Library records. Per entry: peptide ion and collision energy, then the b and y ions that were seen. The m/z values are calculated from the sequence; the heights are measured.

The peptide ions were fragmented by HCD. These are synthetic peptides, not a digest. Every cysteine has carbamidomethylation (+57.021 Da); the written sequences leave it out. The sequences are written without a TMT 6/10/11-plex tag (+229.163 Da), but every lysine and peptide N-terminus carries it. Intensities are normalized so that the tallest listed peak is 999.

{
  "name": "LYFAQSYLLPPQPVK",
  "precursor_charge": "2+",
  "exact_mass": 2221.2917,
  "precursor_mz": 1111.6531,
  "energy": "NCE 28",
  "mz_array": [343.254, 376.276, 506.318, 572.397, 653.386, 700.456, 724.423, 797.508, 852.482, 894.561, 939.514, 940.530, 1007.645, 1102.577, 1120.729, 1215.661, 1283.792, 1328.745, 1370.824],
  "intensity_array": [90, 140, 100, 330, 100, 40, 100, 110, 120, 999, 120, 50, 80, 180, 30, 340, 20, 400, 20],
  "ion": ["b1", "y1", "b2", "y3", "b3", "y4", "b4", "y5", "b5", "y6", "b6", "y14++", "y7", "b7", "y8", "b8", "y9", "b9", "y10"]
}

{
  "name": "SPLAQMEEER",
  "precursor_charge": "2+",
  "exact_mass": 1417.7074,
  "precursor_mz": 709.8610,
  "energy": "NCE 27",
  "mz_array": [175.119, 304.162, 317.202, 433.204, 527.339, 551.763, 562.247, 598.376, 693.287, 726.435, 821.346, 857.475, 892.383, 986.518, 1005.467, 1102.520, 1115.560, 1244.603],
  "intensity_array": [430, 709, 999, 200, 130, 120, 20, 120, 40, 230, 60, 100, 90, 180, 30, 569, 260, 130],
  "ion": ["y1", "y2", "b1", "y3", "b3", "y9++", "y4", "b4", "y5", "b5", "y6", "b6", "y7", "b7", "y8", "y9", "b8", "b9"]
}

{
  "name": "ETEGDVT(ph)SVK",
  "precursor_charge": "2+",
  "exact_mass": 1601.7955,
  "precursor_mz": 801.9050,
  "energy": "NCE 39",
  "mz_array": [359.213, 376.276, 460.260, 475.344, 562.376, 589.303, 646.325, 761.352, 860.420],
  "intensity_array": [410, 999, 190, 180, 220, 220, 80, 689, 140],
  "ion": ["b1", "y1", "b2", "y2", "y3", "b3", "b4", "b5", "b6"]
}